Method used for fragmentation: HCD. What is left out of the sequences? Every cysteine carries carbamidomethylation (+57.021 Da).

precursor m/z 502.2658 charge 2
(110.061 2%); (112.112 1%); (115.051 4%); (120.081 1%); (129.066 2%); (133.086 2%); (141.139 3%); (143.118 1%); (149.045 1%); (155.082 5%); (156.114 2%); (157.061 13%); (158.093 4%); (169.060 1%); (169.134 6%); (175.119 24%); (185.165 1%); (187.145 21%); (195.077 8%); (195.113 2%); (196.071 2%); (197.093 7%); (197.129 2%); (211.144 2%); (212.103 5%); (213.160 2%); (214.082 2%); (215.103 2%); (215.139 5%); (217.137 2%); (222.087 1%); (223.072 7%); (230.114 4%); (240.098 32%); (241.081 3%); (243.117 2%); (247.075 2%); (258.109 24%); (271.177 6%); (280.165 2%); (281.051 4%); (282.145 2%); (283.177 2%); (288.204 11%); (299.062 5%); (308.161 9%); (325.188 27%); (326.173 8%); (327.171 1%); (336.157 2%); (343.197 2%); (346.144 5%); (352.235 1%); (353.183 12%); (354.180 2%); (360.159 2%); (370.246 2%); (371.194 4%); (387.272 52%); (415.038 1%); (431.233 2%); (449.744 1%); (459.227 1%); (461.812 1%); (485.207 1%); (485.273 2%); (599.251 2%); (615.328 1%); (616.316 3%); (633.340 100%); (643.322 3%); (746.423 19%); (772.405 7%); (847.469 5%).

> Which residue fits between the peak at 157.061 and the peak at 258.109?
The observed gap, 101.048, agrees with the residue mass of threonine (T), 101.048.

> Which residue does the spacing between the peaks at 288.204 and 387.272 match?
Subtraction gives 99.068, which matches the residue mass of valine (V) (99.068).

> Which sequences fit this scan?
(+42.01)-NTLMDVLR
Certainty: confident, 99%

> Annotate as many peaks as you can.
y5 633.340
y3 387.272
b2-H2O 240.098
b2 258.109
y1 175.119
int(TL-CO) 187.145
y6 746.423
b1 157.061
b3-H2O 353.183
y2 288.204
y2-NH3 271.177
y7 847.469
int(MDV) 346.144
int(TL) 215.139
a2 230.114
b3 371.194
y1-NH3 158.093
y5-NH3 616.316
b2-NH3 241.081
int(MD) 247.075
a1 129.066
y3-NH3 370.246
b5-H2O 599.251
int(TL-H2O) 197.129
y4-NH3 485.273
a3 343.197
int(DV) 215.103
int(LMD) 360.159
int(VL) 213.160
int(VL-CO) 185.165
y5-H2O 615.328
b4-NH3 485.207
int(LMDV) 459.227